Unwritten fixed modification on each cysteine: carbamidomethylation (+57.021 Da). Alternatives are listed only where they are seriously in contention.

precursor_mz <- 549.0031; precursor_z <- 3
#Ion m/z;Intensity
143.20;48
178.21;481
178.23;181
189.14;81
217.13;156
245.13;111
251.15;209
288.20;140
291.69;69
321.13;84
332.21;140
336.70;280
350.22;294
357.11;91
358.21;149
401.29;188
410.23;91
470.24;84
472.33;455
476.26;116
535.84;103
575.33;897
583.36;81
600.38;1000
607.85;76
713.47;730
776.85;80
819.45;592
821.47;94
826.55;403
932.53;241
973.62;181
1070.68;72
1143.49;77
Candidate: HLVPGAPFLLQALVR[Methyl] (90%)
PTMs: methylation on R15
Error: -0.0 ppm
Cleavages seen: 11 of 14
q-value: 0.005
Observed mass: 1643.987 Da
Order not shown by the fragments: H1-L2, P4-A6
Fragment matches: 189.14 -> y1, 217.13 -> int(PF-CO), 245.13 -> int(PF), 251.15 -> b2, 288.20 -> y2, 332.21 -> b3-H2O, 336.70 -> b7(2+), 350.22 -> b3, 358.21 -> int(PFL), 401.29 -> y3, 410.23 -> b8(2+), 470.24 -> int(PGAPF), 472.33 -> y4, 535.84 -> y9(2+), 575.33 -> b6, 583.36 -> y5-NH3, 600.38 -> y5, 713.47 -> y6, 819.45 -> b8, 826.55 -> y7, 932.53 -> b9, 973.62 -> y8, 1070.68 -> y9

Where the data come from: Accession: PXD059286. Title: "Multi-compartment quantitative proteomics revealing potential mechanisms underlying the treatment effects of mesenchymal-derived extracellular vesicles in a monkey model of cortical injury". The sample was taken from Macaca mulatta. Proteins were subjected to digestion with trypsin. Instrument: Orbitrap Fusion Lumos; fragmentation: HCD.